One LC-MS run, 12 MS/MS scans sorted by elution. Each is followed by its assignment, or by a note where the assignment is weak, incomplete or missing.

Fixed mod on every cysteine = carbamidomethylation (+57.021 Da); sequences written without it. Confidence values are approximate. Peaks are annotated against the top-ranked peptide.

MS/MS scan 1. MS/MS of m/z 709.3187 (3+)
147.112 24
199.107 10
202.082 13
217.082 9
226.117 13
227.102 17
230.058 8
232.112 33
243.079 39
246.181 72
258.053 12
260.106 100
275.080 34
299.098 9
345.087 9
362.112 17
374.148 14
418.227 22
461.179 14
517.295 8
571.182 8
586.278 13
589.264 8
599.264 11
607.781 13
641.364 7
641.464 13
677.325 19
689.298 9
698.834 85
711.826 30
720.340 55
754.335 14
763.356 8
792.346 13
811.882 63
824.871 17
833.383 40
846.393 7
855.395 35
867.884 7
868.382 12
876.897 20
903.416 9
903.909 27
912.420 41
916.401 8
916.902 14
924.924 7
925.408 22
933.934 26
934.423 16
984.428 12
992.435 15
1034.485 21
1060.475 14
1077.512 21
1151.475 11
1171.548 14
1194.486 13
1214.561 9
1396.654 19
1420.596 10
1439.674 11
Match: unknown

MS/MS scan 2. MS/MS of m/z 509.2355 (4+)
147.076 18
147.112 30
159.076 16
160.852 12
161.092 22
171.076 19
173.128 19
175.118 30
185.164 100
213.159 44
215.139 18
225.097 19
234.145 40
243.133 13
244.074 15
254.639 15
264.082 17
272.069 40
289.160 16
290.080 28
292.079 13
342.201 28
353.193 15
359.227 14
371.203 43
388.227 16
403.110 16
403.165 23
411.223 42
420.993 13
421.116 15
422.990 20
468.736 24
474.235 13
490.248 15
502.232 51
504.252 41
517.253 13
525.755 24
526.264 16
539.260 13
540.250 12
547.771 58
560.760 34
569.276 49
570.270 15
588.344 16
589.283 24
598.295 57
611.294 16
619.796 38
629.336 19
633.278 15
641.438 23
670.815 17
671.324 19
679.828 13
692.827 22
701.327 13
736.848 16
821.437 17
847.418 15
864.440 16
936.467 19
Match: no confident match

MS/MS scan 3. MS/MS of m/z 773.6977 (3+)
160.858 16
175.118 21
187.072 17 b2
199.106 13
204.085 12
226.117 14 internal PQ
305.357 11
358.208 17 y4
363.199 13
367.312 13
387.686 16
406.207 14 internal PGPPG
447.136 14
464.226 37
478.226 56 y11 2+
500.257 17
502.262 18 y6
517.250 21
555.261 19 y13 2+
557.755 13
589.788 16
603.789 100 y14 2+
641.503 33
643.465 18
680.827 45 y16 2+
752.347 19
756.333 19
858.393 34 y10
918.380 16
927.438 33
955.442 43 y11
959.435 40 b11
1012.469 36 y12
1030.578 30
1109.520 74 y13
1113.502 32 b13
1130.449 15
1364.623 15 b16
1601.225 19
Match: GEPGPQGHAGAPGPPGPPGSN[Deamidated]GSPGGK (high)
Share of listed intensity explained: 57% | Source protein: Collagen type III alpha 1 chain (COL3A1, A0A8C0MYN9)

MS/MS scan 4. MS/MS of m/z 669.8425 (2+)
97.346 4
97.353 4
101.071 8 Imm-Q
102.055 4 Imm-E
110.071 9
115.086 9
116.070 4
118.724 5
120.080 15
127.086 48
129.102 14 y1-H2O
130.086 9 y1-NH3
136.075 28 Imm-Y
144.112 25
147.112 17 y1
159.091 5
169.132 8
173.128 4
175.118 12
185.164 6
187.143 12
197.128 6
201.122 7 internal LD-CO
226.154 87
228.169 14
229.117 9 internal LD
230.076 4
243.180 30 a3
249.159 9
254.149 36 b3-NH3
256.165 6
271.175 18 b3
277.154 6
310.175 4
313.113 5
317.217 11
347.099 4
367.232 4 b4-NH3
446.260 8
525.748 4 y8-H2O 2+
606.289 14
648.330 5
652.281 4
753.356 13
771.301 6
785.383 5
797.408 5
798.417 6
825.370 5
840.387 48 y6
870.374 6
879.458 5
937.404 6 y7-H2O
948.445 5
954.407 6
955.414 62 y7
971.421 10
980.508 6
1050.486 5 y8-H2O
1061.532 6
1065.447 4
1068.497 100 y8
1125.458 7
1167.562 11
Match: AKALDYELCQK (low)

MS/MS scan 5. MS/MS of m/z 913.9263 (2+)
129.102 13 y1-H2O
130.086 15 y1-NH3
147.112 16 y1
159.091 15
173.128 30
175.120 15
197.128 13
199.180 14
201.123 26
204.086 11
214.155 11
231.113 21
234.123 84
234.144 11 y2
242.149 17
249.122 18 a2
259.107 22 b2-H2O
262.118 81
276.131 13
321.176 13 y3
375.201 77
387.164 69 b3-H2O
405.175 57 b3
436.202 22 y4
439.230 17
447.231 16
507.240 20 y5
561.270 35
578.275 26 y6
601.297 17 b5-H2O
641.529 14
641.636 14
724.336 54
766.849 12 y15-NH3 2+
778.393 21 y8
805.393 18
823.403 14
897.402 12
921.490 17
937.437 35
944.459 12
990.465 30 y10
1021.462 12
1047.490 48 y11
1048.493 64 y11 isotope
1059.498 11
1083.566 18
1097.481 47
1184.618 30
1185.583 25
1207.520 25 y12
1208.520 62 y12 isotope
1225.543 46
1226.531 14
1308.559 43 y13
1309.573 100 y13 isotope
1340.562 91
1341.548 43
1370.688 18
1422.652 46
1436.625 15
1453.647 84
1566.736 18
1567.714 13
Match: EFQITCGPDSLAADSSK with an M+1 precursor (high)
Share of listed intensity explained: 37% | Source protein: Presequence protease, mitochondrial (PITRM1, A0A8C0PR27)

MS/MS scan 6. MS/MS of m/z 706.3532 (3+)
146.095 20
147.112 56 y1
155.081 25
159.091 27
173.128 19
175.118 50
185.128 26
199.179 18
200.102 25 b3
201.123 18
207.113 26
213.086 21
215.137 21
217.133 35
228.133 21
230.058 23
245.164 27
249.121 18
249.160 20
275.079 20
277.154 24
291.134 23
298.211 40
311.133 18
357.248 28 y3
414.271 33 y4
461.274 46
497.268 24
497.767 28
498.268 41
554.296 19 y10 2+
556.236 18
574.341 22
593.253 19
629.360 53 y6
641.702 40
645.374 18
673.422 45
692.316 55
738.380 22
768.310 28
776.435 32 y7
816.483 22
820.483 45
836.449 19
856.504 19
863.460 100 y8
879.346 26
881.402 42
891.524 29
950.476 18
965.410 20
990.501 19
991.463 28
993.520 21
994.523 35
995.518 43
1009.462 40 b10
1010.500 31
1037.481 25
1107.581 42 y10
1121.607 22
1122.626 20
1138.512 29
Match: GAALDVHESEPFSFSQGPLK with an M+1 precursor (high)
Share of listed intensity explained: 23%

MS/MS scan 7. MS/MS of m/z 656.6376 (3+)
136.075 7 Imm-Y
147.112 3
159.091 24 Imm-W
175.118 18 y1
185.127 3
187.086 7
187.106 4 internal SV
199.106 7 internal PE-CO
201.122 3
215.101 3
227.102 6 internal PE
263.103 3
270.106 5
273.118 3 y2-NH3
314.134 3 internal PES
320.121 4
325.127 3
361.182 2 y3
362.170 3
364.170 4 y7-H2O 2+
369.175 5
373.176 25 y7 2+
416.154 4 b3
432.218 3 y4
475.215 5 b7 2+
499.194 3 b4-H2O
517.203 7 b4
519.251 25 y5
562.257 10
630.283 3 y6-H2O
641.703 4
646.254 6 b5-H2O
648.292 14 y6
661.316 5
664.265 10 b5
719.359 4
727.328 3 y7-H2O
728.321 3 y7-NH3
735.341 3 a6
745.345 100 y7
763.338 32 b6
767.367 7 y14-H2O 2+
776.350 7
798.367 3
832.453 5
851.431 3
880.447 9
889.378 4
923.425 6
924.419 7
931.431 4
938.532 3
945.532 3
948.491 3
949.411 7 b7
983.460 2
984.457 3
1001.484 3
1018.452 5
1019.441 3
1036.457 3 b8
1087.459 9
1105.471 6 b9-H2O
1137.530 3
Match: DYHTFVWSSVPESAADR with an M+1 precursor (very high)
Share of listed intensity explained: 70% | Source protein: Calcium-binding and coiled-coil domain-containing protein 1 (CALCOCO1, A0A8C0T8J6)

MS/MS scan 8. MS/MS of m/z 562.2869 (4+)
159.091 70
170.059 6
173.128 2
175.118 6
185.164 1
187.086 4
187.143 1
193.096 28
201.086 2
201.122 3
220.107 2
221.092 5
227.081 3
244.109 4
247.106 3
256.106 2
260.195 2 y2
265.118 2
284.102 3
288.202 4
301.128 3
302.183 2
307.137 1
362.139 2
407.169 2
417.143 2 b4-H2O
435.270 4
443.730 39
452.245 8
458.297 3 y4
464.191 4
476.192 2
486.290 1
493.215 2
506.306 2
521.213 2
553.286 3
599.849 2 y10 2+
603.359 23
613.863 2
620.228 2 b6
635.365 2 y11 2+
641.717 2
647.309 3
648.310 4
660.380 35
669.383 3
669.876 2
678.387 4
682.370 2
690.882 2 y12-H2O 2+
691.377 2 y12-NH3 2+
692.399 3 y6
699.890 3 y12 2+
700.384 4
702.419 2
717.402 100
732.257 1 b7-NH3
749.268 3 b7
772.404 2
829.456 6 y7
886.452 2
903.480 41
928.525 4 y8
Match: MDSTANEVEAVK[Carbamyl]VHSFPTLK (low)

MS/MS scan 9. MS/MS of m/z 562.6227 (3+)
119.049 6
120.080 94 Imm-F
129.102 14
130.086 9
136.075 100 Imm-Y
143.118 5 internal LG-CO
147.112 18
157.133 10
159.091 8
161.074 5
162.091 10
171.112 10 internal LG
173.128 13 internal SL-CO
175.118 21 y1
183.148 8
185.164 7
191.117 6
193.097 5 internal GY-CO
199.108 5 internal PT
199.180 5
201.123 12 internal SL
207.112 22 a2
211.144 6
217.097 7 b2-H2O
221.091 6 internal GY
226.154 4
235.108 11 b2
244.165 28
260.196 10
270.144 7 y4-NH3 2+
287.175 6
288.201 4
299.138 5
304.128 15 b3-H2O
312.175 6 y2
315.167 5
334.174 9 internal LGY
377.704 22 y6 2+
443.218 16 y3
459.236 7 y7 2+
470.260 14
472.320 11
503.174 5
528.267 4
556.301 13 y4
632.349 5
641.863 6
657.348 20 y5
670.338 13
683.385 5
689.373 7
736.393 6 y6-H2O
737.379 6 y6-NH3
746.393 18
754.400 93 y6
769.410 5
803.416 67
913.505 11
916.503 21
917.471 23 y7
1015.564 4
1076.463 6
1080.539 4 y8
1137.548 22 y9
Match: FSSLLGYYPTIMHR with an M+1 precursor (very high)
Share of listed intensity explained: 61%

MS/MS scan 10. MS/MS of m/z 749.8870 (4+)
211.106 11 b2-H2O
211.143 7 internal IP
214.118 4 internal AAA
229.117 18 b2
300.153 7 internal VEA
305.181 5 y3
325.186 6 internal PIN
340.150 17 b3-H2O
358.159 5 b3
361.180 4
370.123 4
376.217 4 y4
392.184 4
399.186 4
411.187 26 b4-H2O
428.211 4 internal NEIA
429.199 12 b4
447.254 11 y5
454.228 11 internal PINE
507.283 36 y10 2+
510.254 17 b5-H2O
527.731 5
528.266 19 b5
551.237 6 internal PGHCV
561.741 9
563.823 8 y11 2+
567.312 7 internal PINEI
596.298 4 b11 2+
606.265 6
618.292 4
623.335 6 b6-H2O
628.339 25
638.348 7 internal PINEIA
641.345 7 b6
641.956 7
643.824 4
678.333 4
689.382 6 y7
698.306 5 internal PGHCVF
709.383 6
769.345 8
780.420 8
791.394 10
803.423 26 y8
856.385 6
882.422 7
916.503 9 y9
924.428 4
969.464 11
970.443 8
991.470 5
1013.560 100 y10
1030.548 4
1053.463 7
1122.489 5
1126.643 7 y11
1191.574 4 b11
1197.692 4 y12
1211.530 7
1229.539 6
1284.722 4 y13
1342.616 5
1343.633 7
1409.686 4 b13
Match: EVEAVIPGHCVFASNTSALPINEIAAASK with an M+1 precursor (very high)
Share of listed intensity explained: 69% | Source protein: Trifunctional enzyme subunit alpha, mitochondrial (HADHA, A0A8C0RD03)

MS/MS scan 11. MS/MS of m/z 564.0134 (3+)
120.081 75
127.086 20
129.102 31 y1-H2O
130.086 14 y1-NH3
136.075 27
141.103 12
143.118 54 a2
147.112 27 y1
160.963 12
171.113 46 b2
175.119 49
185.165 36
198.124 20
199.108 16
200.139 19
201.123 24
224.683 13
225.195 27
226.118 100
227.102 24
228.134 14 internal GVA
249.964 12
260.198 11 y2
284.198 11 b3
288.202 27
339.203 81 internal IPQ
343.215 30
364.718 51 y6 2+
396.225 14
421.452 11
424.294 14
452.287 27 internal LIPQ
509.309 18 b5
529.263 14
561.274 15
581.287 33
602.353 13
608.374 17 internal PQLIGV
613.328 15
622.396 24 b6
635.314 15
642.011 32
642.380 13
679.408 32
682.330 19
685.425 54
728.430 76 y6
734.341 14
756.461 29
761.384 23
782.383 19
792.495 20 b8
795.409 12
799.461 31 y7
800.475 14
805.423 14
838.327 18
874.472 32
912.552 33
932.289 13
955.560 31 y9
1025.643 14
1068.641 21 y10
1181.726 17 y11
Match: GLIPQLIGVAPEK[Carbamyl]AIK (moderate); GLLPQLLGVAPEK[Carbamyl]AIK (very low)

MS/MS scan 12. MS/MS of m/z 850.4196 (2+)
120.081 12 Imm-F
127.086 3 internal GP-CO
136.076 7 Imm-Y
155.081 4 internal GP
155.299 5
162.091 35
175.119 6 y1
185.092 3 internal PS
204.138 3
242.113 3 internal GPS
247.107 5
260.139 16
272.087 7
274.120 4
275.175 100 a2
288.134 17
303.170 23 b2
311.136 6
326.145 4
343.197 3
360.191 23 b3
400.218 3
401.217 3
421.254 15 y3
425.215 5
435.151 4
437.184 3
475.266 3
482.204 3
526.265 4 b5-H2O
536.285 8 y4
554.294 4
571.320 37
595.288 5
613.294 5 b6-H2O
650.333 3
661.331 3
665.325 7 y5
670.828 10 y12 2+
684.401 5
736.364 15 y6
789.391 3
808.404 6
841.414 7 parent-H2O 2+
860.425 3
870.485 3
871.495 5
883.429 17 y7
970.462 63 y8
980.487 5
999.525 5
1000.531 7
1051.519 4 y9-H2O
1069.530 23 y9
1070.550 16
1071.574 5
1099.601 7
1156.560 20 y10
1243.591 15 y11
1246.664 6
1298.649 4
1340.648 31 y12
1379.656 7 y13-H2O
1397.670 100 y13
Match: [Delta:H(2)C(2)]-LYGPSSVSFAEDFVR (moderate)

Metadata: The sample derives from Canis lupus lupus. Proteins extracted in urea/TEAB with protease inhibitor (EasyPep kit), reduced with TCEP, alkylated with iodoacetamide, digested 3 h, cleaned up, dried and resuspended in 0.1% formic acid; analysed on a Q Exactive. Proteolysis: trypsin. Spectra were acquired on Q Exactive.